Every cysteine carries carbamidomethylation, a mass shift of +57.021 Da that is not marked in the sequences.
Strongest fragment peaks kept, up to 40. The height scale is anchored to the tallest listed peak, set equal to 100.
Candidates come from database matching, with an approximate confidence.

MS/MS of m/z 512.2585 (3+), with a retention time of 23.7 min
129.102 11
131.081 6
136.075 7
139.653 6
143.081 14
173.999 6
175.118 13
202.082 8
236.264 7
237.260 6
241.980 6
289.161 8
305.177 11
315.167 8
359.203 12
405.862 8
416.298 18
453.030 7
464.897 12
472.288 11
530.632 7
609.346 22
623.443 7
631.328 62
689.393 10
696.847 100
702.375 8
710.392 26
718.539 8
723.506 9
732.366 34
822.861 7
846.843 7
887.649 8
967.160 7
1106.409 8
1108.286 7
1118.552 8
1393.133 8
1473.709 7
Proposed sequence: AAMSDRVDSADKLR (very likely)
Formula: C61H107N21O23S
Monoisotopic mass: 1533.7569 Da
Intensity explained: 49%
Cleavages seen: 6 of 13
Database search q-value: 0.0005
From protein: Uncharacterized protein (Fjoh_2926, A5FFS7)
Location: 131-144
Taxon: Flavobacterium johnsoniae
Precursor neutral mass: 1533.754 Da
Explained peaks: 175.118 = y1, 416.298 = y3, 689.393 = y6, 631.328 = y11++, 696.847 = y12++, 464.897 = y12+++, 732.366 = y13++, 143.081 = b2, 315.167 = int. ADK

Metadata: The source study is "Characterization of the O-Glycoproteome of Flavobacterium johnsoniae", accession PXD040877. The biological material was derived from Flavobacterium johnsoniae UW101. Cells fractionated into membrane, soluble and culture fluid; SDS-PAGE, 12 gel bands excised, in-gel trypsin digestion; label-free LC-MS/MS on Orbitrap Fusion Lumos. The sample: strain: UW101; extract: SDS-PAGE gel bands, trypsin digest. The digest was prepared with trypsin. These spectra were measured on Orbitrap Fusion Lumos.